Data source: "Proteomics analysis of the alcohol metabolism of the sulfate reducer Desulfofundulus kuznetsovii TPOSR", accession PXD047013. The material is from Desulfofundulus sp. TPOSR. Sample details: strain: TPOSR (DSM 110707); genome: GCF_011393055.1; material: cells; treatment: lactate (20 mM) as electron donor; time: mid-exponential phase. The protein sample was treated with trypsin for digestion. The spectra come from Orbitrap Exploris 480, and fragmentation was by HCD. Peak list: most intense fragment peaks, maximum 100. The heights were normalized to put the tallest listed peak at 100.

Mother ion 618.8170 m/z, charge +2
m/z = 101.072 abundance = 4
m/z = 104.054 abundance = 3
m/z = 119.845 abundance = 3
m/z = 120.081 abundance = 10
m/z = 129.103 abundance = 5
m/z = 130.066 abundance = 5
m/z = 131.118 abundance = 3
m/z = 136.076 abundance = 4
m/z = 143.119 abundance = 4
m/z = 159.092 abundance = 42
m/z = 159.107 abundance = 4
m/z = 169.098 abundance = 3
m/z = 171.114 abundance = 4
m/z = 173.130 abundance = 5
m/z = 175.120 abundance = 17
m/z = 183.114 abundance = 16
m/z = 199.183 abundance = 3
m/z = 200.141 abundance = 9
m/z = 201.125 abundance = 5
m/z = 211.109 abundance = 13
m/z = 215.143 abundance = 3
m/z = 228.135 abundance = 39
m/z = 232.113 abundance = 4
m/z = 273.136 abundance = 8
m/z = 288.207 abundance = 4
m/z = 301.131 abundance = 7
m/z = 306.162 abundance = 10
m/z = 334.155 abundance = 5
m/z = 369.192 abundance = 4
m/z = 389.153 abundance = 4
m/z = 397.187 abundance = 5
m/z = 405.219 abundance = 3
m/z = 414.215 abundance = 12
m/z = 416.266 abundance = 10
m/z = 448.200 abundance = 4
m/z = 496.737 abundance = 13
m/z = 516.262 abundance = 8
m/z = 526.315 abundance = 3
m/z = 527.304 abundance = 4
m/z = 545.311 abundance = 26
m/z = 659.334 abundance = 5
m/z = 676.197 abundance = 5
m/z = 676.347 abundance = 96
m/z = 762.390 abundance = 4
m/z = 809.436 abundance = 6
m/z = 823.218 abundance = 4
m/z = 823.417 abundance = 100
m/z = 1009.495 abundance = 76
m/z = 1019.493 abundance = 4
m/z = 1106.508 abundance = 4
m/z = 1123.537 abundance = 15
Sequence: LNWFMEQLR - secure
Chemical formula: C57H85N15O14S | Calculated mass: 1235.6121 Da | Precursor error: +5.9 ppm | Intensity explained: 82% | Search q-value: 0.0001 | Neutral mass: 1235.619 Da
Fragment matches:
101.072 imm. Q
104.054 imm. M
120.081 imm. F
159.092 imm. W
175.120 y1
200.141 a2
211.109 b2-NH3
228.135 b2
273.136 internal NW-CO
288.207 y2
301.131 internal NW
306.162 internal WF-CO
334.155 internal WF
389.153 internal MEQ
397.187 b3-NH3
414.215 b3
416.266 y3
448.200 internal NWF
496.737 y7-NH3++
545.311 y4
676.347 y5
823.417 y6
1009.495 y7
1106.508 y8-NH3
1123.537 y8